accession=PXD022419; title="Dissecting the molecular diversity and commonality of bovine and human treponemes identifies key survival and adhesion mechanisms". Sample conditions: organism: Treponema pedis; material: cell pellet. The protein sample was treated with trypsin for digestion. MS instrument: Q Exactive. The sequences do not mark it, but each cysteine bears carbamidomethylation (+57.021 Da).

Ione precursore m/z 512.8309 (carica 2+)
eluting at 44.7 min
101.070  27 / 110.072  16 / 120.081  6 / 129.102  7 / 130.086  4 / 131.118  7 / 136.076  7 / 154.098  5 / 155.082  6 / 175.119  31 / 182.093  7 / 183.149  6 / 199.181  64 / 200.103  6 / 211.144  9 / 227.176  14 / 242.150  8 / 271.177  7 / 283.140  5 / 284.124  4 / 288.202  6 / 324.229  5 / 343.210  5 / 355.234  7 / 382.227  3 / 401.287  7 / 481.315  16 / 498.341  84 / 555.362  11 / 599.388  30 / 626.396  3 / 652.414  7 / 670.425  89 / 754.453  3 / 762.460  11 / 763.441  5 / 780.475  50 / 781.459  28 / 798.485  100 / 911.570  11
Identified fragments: 175.119 is y(1) +R; 288.202 is y(2) +L; 401.287 is y(3) +L; 498.341 is y(4) +P; 599.388 is y(5) +T; 670.425 is y(6) +A; 798.485 is y(7) +Q; 911.570 is y(8) +L; 227.176 is b(2) +LL; 355.234 is b(3) +Q; 271.177 is y(2)-NH3; 481.315 is y(4)-NH3; 652.414 is y(6)-H2O; 780.475 is y(7)-H2O; 781.459 is y(7)-NH3; 199.181 is a(2); 183.149 is int PL-CO; 200.103 is int QA; 211.144 is int PL; 242.150 is int LQ; 324.229 is int PLL; 101.070 is Q immonium
Match: LLQATPLLR [99%]
Modified residues: none
Elemental formula: C47H85N13O12
Precursor mass error: +3.1 ppm
Backbone bonds with an ion: 8 of 8
Source protein: Oligopeptide/dipeptide ABC transporter ATP-binding protein (TPE_2511, S6A1Y3)
Location: 258-266
Order not fixed by the main ion series: none